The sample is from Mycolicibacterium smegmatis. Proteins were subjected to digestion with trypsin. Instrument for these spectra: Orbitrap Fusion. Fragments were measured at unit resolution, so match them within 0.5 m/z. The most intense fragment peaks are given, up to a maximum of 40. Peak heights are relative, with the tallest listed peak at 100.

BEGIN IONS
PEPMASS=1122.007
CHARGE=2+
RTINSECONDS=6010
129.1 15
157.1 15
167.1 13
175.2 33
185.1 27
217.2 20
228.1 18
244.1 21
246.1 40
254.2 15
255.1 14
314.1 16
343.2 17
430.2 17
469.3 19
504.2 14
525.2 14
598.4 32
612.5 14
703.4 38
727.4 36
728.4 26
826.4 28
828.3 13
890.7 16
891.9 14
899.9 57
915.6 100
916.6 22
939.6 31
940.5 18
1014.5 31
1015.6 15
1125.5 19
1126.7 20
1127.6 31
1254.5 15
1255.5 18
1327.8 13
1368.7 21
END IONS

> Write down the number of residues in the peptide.
The peptide has 19 residues.

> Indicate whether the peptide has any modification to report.
None.

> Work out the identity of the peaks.
m/z 469.3: y3
m/z 598.4: y4
m/z 727.4: y5
m/z 826.4: y6
m/z 939.6: y7
m/z 1125.5: y8
m/z 1254.5: y9
m/z 1368.7: y10
m/z 899.9: y14²⁺
m/z 244.1: b3-H2O
m/z 525.2: b6-H2O
m/z 157.1: b2-H2O or y1-H2O
m/z 175.2: y1 or b2
m/z 940.5: y7 13C

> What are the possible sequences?
SSSPSPFGQNEWLVEEMYR
Reliability: 99%